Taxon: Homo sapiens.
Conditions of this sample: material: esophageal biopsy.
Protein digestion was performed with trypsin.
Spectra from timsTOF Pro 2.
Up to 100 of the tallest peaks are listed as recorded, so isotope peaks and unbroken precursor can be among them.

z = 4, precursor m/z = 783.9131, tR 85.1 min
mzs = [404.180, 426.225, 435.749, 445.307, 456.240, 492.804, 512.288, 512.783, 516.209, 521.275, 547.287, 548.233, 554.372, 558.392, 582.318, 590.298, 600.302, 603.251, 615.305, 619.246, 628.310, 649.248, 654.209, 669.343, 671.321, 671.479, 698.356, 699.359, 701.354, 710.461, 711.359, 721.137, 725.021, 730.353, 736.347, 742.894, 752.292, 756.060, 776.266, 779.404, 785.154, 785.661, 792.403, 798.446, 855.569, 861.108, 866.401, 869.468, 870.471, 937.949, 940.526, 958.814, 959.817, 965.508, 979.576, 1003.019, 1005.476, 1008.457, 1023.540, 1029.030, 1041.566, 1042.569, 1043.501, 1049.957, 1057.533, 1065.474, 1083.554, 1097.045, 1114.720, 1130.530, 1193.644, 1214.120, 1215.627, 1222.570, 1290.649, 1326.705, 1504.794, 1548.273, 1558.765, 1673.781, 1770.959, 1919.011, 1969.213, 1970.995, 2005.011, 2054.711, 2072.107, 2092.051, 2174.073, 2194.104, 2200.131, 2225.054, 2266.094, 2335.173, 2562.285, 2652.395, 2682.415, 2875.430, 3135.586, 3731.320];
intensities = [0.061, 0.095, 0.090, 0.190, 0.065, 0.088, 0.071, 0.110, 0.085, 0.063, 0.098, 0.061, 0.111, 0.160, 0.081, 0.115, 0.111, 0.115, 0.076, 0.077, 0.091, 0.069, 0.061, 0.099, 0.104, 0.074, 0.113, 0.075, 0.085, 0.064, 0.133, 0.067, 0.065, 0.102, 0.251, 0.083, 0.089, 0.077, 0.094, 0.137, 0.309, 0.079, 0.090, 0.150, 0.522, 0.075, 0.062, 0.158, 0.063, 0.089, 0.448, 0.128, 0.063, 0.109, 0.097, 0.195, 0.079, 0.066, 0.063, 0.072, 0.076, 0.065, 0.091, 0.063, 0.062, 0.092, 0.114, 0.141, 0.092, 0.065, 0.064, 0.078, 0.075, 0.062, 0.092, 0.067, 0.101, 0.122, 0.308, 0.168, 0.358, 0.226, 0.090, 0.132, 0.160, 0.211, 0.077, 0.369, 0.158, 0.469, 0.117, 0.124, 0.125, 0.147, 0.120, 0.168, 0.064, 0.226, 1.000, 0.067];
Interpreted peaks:
445.307	y4
492.804	y9^2
512.288	b10-H2O^2
512.783	b10-NH3^2
558.392	y5
628.310	internal PNTPFA
671.479	y6
701.354	b14-H2O^2
779.404	parent-H2O^4
792.403	y14-NH3^2
798.446	b7
855.569	y8
869.468	b8
870.471	b8 M+1
937.949	b18-NH3^2
940.526	b9
1003.019	y18^2
1023.540	b10-H2O
1041.566	b10
1042.569	b10 M+1
1097.045	y20^2
1130.530	b21-H2O^2
1215.627	b12
1222.570	b23-H2O^2
1770.959	y16
2005.011	y18
2092.051	y19
2200.131	y21-CH4SO
2335.173	y22
2562.285	y24-NH3
Matches:
1. LKPNTPFAATSSM(+15.99)GLETEEQEPSIIGKLK (0.90)
PTMs: oxidation on M13; Formula: C137H226N34O47S; Calculated mass: 3131.6060 Da; Mass error: +5.5 ppm; Explained intensity: 34%; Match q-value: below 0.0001; Observed mass: 3131.623 Da; Stretches of unproven order: L1-F7, G14-Q20, P22-S23, G26-K29